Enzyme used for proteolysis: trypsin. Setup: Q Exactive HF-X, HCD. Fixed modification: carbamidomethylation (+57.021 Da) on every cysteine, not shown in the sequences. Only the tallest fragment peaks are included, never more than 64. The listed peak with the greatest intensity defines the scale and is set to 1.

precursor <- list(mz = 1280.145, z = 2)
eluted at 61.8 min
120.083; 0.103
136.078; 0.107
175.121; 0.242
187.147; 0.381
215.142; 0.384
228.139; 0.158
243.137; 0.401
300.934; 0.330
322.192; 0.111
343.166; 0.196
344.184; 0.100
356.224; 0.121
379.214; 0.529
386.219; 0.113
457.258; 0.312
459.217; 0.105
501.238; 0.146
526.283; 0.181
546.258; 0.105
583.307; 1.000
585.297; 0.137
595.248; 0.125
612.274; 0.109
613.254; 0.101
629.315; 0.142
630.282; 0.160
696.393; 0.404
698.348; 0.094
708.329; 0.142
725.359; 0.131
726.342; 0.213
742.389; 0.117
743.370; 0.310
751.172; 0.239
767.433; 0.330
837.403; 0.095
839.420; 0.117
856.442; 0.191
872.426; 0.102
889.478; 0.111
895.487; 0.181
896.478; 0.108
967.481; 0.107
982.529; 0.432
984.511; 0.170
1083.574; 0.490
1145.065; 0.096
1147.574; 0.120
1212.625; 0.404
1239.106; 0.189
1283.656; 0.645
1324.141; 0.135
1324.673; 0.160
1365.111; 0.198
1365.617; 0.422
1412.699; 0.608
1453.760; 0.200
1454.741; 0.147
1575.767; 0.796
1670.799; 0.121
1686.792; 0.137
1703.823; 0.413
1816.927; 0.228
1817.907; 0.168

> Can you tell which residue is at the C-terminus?
R (arginine).

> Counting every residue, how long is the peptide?
Residue count: 23.

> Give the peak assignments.
175.12 -> y1 +R; 322.19 -> y2 +F; 379.21 -> y3 +G; 526.28 -> y4 +F; 583.31 -> y5 +G; 696.39 -> y6 +L; 767.43 -> y7 +A; 895.49 -> y8 +Q; 982.53 -> y9 +S; 1083.57 -> y10 +T; 1212.63 -> y11 +E; 1283.66 -> y12 +A; 1412.70 -> y13 +E; 1575.77 -> y14 +Y; 1703.82 -> y15 +Q; 1816.93 -> y16 +L; 243.14 -> b2 +LE; 356.22 -> b3 +L; 585.30 -> b5 +ND; 743.37 -> b7 +SA; 984.51 -> b9 +LQ; 1147.57 -> b10 +Y; 698.35 -> y13-NH3++; 1686.79 -> y15-NH3; 725.36 -> b7-H2O; 726.34 -> b7-NH3; 839.42 -> b8-NH3; 967.48 -> b9-NH3; 215.14 -> a2; 228.14 -> int LN; 343.17 -> int LND; 120.08 -> imm. F; 136.08 -> imm. Y

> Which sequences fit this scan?
LELNDSALQYEAETSQALGFGFR (99%)

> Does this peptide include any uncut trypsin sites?
Missed cleavages: none.

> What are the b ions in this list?
b2, b3, b5, b7, b9 and b10.

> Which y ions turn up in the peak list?
y1, y2, y3, y4, y5, y6, y7, y8, y9, y10, y11, y12, y13, y14, y15 and y16.

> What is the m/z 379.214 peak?
The peak at m/z 379.214 is y3: the last 3 residues (GFR), charge 1+.